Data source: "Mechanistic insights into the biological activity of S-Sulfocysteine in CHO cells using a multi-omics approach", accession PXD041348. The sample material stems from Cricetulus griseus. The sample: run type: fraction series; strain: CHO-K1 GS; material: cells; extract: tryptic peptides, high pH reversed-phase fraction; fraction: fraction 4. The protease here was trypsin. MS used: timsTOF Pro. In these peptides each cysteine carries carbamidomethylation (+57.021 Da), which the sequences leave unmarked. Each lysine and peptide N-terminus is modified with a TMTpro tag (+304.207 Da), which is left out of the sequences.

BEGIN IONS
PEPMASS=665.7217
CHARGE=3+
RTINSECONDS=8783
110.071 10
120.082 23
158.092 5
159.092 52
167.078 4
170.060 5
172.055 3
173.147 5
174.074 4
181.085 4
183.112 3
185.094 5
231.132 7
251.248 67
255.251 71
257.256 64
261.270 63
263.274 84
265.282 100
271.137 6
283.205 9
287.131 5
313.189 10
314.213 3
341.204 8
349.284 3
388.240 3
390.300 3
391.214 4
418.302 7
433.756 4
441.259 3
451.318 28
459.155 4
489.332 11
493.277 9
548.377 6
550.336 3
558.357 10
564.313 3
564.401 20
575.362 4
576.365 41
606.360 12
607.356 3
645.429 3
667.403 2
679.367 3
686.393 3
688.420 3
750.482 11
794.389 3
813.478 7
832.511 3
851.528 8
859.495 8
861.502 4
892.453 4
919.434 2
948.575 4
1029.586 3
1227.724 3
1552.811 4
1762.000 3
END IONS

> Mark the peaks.
159.092 [imm. W], 390.300 [a(1)], 451.318 [y(1)], 489.332 [b(2)], 558.357 [b(3)-H2O], 564.401 [y(2)], 576.365 [b(3)], 750.482 [y(3)], 851.528 [y(4)], 859.495 [b(5)], 948.575 [y(5)]

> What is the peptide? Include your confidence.
- LASPWTSPTWLK | 99%

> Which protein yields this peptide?
Glucosylceramidase (Gba, G3HC47), residues 194 to 205.